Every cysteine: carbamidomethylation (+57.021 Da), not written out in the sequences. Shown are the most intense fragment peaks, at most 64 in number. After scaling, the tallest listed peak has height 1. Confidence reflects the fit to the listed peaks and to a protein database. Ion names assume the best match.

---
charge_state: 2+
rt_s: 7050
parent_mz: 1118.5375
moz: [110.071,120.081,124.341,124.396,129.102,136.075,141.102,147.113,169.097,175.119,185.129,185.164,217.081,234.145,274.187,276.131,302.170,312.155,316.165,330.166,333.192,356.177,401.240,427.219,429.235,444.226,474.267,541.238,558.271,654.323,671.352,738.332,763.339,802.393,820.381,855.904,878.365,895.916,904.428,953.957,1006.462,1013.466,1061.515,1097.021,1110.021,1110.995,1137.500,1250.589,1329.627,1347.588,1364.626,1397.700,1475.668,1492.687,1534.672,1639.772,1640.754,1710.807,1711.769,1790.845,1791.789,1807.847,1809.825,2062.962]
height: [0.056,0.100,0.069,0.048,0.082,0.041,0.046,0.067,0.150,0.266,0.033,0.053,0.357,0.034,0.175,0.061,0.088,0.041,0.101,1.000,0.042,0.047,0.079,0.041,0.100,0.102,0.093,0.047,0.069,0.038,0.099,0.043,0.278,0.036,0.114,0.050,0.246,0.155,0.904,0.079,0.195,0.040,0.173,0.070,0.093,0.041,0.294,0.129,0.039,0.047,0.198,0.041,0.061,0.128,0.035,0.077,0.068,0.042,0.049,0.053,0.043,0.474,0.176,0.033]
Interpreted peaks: y1 +R = 175.119, y2 +V = 274.187, y4 +AE = 474.267, y6 +CE = 763.339, y7 +D = 878.365, y8 +K = 1006.462, y9 +M = 1137.500, y10 +L = 1250.589, y11 +N = 1364.626, y12 +Q = 1492.687, y13(2+) +F = 820.381, y14 +A = 1710.807, y14(2+) = 855.904, y15 +P = 1807.847, y15(2+) = 904.428, y16(2+) +V = 953.957, b2 +TD = 217.081, b3 +L = 330.166, b4 +V = 429.235, y11-17 = 1347.588, y12-17 = 1475.668, y12-17(2+) = 738.332, y15-17(2+) = 895.916, b3-18 = 312.155, b12-17(2+) = 671.352, a3 = 302.170, a4 = 401.240, precursor-17(2+) = 1110.021, internal PA-28 = 141.102, internal PA = 169.097, internal PAF = 316.165, internal PAFQ = 444.226, internal PAFQN = 558.271, imm(F) = 120.081
First choice: TDLVPAFQNLMKDCEAEVR, probability 0.99
Modifications: only the fixed ones
Molecular formula: C95H154N26O32S2
Theoretical neutral mass: 2235.0664 Da
Explained intensity: 79%
Cleavages seen: 15 of 18
From protein: Serine/threonine-protein phosphatase 2A 65 kDa regulatory subunit A alpha isoform (Ppp2r1a, Q76MZ3)
Protein positions: 281-299
Protein's organism: Mus musculus
Precursor neutral mass: 2235.060 Da
Residues the ladder does not order: T1-D2, C14-E15, A16-E17

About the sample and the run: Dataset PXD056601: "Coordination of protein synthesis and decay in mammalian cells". Organism of origin: Mus musculus. Digestion: trypsin. Instrument: Orbitrap Exploris 480 (fragmentation by HCD).